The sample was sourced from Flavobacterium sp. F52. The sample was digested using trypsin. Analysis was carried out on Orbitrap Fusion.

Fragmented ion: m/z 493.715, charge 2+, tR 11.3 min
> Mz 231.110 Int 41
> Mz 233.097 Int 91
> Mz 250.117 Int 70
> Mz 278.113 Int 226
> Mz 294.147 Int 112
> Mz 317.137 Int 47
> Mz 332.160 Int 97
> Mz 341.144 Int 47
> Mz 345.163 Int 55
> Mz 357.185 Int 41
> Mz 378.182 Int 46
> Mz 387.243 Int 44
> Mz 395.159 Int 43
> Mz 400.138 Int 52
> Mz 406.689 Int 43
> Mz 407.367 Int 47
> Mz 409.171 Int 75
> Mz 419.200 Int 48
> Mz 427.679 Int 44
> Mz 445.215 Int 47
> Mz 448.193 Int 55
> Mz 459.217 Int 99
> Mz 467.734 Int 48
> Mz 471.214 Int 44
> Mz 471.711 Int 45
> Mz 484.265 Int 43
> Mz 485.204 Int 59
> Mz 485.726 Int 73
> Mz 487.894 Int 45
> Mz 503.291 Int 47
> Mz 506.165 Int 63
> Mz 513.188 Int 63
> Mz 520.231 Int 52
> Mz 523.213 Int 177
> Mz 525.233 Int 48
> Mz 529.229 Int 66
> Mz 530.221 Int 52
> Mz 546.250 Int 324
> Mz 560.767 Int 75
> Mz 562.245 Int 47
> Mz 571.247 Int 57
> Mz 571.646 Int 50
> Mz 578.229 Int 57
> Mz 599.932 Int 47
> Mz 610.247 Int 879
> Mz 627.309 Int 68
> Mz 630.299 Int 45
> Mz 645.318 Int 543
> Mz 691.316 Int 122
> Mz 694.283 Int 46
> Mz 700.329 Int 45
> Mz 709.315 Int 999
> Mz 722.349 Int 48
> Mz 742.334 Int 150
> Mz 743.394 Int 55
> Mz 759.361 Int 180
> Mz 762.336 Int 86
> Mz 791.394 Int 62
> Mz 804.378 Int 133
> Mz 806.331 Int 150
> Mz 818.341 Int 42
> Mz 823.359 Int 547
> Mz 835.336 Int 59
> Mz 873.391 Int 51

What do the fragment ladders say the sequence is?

The precursor sits at m/z 493.715 with charge 2+, so the neutral mass is 985.415 Da.

For the y series, read from the C-terminus and start from water plus a proton (19.018):
y2 294.147: +275.129 = a gap (could be F + Q, or K + M(+15.99), in either order)
y3 409.171: +115.024 = D
y4 523.213: +114.042 = N
y5 610.247: +87.034 = S
y6 709.315: +99.068 = V
y7 823.359: +114.044 = N
How far from the last y ion to MH+? 163.06 = Y

That gives YNVSND[275.129 Da]; these steps do not settle the rest.

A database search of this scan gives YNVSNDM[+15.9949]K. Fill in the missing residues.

M[+15.9949]K weighs 275.130, for the gap of 275.129.
The peptide's calculated mass is 985.417 Da.

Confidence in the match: 99%
What each peak is:
y2 294.147
y3 409.171
y4 523.213
y5 610.247
y6 709.315
y7 823.359
b2 278.113
y4-CH4SO 459.217
y5-CH4SO 546.250
y6-CH4SO 645.318
y7-CH4SO 759.361
y7-NH3 806.331
a2 250.117
p-NH3++ 485.204